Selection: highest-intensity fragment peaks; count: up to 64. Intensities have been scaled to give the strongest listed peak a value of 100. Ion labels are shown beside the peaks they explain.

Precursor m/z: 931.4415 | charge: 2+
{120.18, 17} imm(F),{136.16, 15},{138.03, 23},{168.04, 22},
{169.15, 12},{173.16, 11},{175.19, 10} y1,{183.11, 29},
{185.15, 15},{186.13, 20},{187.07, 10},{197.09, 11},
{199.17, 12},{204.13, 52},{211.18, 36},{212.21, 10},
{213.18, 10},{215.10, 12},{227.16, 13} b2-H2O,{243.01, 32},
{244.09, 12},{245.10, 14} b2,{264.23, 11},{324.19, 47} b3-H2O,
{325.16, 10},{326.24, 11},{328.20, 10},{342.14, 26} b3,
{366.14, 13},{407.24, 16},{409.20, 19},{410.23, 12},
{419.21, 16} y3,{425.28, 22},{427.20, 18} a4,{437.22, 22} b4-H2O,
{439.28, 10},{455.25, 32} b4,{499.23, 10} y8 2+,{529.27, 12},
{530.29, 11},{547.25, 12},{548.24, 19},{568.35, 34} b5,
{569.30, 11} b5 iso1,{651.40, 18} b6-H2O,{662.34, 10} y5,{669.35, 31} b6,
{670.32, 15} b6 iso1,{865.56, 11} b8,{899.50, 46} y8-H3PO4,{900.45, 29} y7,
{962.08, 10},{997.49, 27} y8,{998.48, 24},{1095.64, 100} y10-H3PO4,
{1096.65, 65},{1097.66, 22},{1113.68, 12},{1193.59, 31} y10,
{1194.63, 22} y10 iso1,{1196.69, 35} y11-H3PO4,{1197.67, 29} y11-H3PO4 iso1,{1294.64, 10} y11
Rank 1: EDPLLTPVPAS(+79.97)ENPFR, 99%
Monoisotopic mass: 1860.8659 Da
Precursor error: +1.4 ppm
Matched intensity: 51%
Protein: Guanine nucleotide-binding protein G(I)/G(S)/G(O) subunit gamma-2 (GNG2, P59768)
Taxon: Homo sapiens
Neutral mass: 1860.868 Da
Residues the ladder does not order: E1-D2, P7-V8, A10-S11, E12-N13, P14-F15

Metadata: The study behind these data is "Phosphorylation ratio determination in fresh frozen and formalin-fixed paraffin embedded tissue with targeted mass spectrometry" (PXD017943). The sample under study is from Homo sapiens. Conditions of this sample: material: fresh frozen brain tissue; clinical group: normal brain. These spectra were measured on Orbitrap Fusion Lumos. Fragment m/z values are accurate only to about 0.5.